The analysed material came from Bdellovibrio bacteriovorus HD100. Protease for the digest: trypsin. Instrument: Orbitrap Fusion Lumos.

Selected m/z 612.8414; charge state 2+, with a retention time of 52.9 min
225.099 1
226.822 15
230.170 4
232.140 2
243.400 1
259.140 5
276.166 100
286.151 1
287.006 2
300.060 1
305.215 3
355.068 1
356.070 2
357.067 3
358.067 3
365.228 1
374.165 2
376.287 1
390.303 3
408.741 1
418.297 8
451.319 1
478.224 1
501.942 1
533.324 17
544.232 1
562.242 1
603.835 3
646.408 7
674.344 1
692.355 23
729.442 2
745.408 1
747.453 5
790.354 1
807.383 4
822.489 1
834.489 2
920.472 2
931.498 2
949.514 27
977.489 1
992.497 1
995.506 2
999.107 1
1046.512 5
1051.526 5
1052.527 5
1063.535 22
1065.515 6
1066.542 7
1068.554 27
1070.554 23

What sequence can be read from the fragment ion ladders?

Precursor m/z 612.8414 at 2+ works out to 1223.668 Da neutral mass.

y ladder as read from the C-terminus, with water plus a proton (19.018) as the base:
y2 276.166: +257.148 = a gap, perhaps R + T
y4 478.224: +202.058 = a gap, perhaps A + M, or C + V, or D + S
y6 692.355: +214.131 = a gap, perhaps L/I + T
y7 807.383: +115.028 = D
Difference between MH+ and the last y ion: 417.29 = L/I with the terminal +304.21

Reading the b ions from the N-terminus, with a proton (1.007) as the start:
b1 418.297: +417.290 = L/I with the terminal +304.21
b2 533.324: +115.027 = D
b3 646.408: +113.084 = L/I
b4 747.453: +101.045 = T
b5 834.489: +87.036 = S
b6 949.514: +115.025 = D
From the last b ion up to MH+ less water: 257.15 = a gap, perhaps R + T

Together the steps give [+304.2071]-LDLTSD{257.148}, with each open stretch written as its mass. L is written for L/I.

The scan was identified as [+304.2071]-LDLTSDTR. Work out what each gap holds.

257.148 Da is TR, whose residues add up to 257.149.
The peptide's calculated mass is 1223.668 Da.

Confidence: very high, 99%
Annotation: 276.17 y2; 478.22 y4; 692.36 y6; 807.38 y7; 418.30 b1; 533.32 b2; 646.41 b3; 747.45 b4; 834.49 b5; 949.51 b6; 259.14 y2-17; 374.17 y3-17; 562.24 y5-17; 674.34 y6-18; 790.35 y7-17; 729.44 b4-18; 931.50 b6-18; 390.30 a1; 603.84 prec-18^2; 305.22 cleaved tag